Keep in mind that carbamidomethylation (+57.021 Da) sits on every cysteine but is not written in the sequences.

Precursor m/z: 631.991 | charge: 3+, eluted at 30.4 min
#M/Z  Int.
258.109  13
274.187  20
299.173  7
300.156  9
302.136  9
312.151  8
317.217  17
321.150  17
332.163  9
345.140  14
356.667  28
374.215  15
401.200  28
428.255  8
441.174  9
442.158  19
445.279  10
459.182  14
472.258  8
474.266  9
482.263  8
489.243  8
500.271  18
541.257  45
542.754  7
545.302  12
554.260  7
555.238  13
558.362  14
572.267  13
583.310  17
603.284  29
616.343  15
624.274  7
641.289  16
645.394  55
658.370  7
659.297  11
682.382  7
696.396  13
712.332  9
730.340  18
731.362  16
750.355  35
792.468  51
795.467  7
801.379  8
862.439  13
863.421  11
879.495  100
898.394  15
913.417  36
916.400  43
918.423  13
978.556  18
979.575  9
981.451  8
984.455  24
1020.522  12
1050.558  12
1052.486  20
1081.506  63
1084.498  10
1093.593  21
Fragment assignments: y8 = 879.495 | y6 = 645.394 | y7 = 792.468 | b10 = 916.400 | y10 = 1093.593 | b5-NH3 = 442.158 | b8 = 730.340 | y9 = 978.556 | y3 = 317.217 | b7-H2O = 641.289 | b10-H2O = 898.394 | y5 = 558.362 | b5 = 459.182 | int. SAAD = 345.140 | b6 = 572.267 | b6-NH3 = 555.238 | int. AAD = 258.109 | b7 = 659.297 | b12-H2O = 1084.498 | y4 = 445.279 | int. DVS = 302.136 | b8-H2O = 712.332 | int. GEI = 300.156 | b5-H2O = 441.174 | y4-NH3 = 428.255 | b9 = 801.379 | b6-H2O = 554.260 | int. LQG = 299.173
Interpretation: QGSGEISAADVSFSLQGIK 0.99
Mods: none; Molecular formula: C81H132N22O30; Calculated mass: 1892.9480 Da; Intensity explained: 47%; Bonds covered: 12 of 18; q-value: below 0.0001; From protein: UDP-N-acetylmuramoyl-L-alanyl-D-glutamate--2,6-diaminopimelate ligase (murE, Q1D0S5); Organism: Myxococcus xanthus; Neutral mass: 1892.951 Da; Stretches of unproven order: Q1-E5, G17-K19
Probable co-eluting peptide: VTEAVITVPAYFNDAQR (3+, m/z 632.00): y3 = 374.215 | y4 = 489.243 | b5 = 500.271 | y5 = 603.284 | y6 = 750.355 | y7 = 913.417 | y8 = 984.455 | y9 = 1081.506

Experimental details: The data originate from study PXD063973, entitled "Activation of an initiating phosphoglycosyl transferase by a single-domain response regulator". The sample was sourced from Myxococcus xanthus DK 1622. Experimental condition: strain: DK1622 background; material: cells. The sample was digested using trypsin. The spectra come from Orbitrap Exploris 480, and fragmentation was by HCD.